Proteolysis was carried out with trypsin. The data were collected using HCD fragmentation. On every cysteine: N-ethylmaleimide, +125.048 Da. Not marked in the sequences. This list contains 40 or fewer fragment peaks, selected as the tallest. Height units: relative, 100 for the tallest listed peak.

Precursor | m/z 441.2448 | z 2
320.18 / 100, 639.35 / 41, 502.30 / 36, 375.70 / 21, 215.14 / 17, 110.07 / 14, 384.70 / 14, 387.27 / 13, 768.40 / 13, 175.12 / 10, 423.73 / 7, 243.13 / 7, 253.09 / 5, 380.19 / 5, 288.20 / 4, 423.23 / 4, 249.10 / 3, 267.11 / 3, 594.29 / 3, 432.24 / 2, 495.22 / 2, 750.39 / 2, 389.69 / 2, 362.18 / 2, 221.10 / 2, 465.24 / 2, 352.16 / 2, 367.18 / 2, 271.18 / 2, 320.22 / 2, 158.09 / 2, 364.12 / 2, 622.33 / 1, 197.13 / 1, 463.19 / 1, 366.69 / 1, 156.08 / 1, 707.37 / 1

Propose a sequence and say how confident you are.
1. LEHDVIR [99%]

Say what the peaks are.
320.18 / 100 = y(5)^2, 639.35 / 41 = y(5), 502.30 / 36 = y(4), 375.70 / 21 = y(6)-H2O^2, 215.14 / 17 = a(2), 110.07 / 14 = immonium H, 384.70 / 14 = y(6)^2, 387.27 / 13 = y(3), 768.40 / 13 = y(6), 175.12 / 10 = y(1), 423.73 / 7 = none, 243.13 / 7 = b(2), 253.09 / 5 = int. HD, 380.19 / 5 = b(3), 288.20 / 4 = y(2), 423.23 / 4 = none, 249.10 / 3 = int. EH-H2O, 267.11 / 3 = int. EH, 594.29 / 3 = b(5), 432.24 / 2 = precursor-H2O^2, 495.22 / 2 = b(4), 750.39 / 2 = y(6)-H2O, 389.69 / 2 = none, 362.18 / 2 = b(3)-H2O, 221.10 / 2 = none, 465.24 / 2 = int. HDVI, 352.16 / 2 = int. HDV, 367.18 / 2 = none, 271.18 / 2 = y(2)-NH3, 320.22 / 2 = none, 158.09 / 2 = y(1)-NH3, 364.12 / 2 = none, 622.33 / 1 = y(5)-NH3, 197.13 / 1 = none, 463.19 / 1 = none, 366.69 / 1 = none, 156.08 / 1 = none, 707.37 / 1 = b(6)